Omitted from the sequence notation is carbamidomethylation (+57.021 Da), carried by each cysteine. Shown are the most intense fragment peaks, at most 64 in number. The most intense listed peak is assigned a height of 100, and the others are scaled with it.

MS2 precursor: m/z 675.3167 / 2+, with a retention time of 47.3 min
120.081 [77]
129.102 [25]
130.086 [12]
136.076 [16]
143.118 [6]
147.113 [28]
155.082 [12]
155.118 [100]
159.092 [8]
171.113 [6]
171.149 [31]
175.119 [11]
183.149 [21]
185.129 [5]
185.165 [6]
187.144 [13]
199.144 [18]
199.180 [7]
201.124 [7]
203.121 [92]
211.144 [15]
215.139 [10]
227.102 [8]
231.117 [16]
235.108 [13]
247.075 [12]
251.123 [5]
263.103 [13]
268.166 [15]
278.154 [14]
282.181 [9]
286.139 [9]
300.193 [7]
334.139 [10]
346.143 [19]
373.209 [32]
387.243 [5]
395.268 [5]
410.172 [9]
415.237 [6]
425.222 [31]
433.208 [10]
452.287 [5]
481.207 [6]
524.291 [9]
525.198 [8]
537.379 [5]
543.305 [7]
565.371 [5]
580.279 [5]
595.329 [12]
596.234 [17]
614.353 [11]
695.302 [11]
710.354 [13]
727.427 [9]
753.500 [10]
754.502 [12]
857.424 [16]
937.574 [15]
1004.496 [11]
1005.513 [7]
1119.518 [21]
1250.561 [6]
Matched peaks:
| m/z | ion |
|---|---|
| 147.11 | y1 +K |
| 278.15 | y2 +M |
| 425.22 | y3 +F |
| 524.29 | y4 +V |
| 595.33 | y5 +A |
| 710.35 | y6 +D |
| 857.42 | y7 +F |
| 1004.50 | y8 +F |
| 1119.52 | y9 +D |
| 1250.56 | y10 +M |
| 231.12 | b2 +VM |
| 346.14 | b3 +D |
| 129.10 | y1-H2O |
| 130.09 | y1-NH3 |
| 203.12 | a2 |
| 286.14 | int. DAV |
| 334.14 | int. FDA |
| 410.17 | int. DFF |
| 433.21 | int. FDAV |
| 481.21 | int. FFDA |
| 525.20 | int. DFFD |
| 120.08 | F immonium |
First choice: VMDFFDAVFMK
Probability: 99%
Also possible: none
Modified residues: none; Formula: C64H92N12O16S2; Calculated monoisotopic mass: 1348.6196 Da; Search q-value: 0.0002; Source protein: Cytochrome P450 family 3 subfamily A member 4 (CYP3A4, A0A8V0Z524); Location: 275-285; Protein's organism: Gallus gallus; Observed mass: 1348.619 Da

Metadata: The analysed material came from Gallus gallus. Recorded for this sample: material: enrichment culture cell pellet from caecal digesta; treatment: 13C-labelled myo-inositol, 1 mM; dose: 1 mM; time: 8 hour incubation; medium: anaerobic minimal medium, 39 °C. Digestion of the proteins employed trypsin. How were the spectra acquired? On Q Exactive HF, using HCD.